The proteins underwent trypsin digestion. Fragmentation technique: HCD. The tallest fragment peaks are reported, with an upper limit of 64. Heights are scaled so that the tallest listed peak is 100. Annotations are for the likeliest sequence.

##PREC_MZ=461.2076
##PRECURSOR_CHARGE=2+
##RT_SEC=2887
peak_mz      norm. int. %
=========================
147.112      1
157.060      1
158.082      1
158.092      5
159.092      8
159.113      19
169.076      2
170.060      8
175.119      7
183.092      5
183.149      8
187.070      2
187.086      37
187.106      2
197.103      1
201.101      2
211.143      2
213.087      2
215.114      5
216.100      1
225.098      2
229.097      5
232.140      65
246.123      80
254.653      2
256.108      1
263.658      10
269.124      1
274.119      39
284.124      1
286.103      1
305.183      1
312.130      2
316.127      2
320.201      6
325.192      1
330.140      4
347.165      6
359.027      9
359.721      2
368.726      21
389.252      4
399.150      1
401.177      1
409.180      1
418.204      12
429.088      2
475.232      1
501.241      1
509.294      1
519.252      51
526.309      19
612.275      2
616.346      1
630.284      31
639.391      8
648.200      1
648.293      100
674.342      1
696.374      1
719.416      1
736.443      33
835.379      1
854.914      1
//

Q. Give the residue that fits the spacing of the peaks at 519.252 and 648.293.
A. Spacing 129.041 -> glutamate (E), residue mass 129.043.

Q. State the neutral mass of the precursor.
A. With 1.00728 as the proton mass, (m/z − 1.00728) × 2 = 920.401 Da.

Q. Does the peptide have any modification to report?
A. No, none.

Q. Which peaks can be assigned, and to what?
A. y1-17 (158.092), immonium W (159.092), y1 (175.119), internal AD (187.070), y2-17 (215.114), y2 (232.140), a2 (246.123), b2-18 (256.108), b2 (274.119), internal WE (316.127), y3-17 (330.140), y3 (347.165), y4-17 (401.177), y7-17^2 (409.180), y4 (418.204), y5-18 (501.241), y5 (519.252), y6-18 (630.284), y6 (648.293)

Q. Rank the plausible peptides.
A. SWETADGR
Posterior probability: 0.99
Probably mixed in: SVPLHTLR (2+), giving b2 (187.106), y3 (389.252), y4 (526.309), y5 (639.391), y6 (736.443)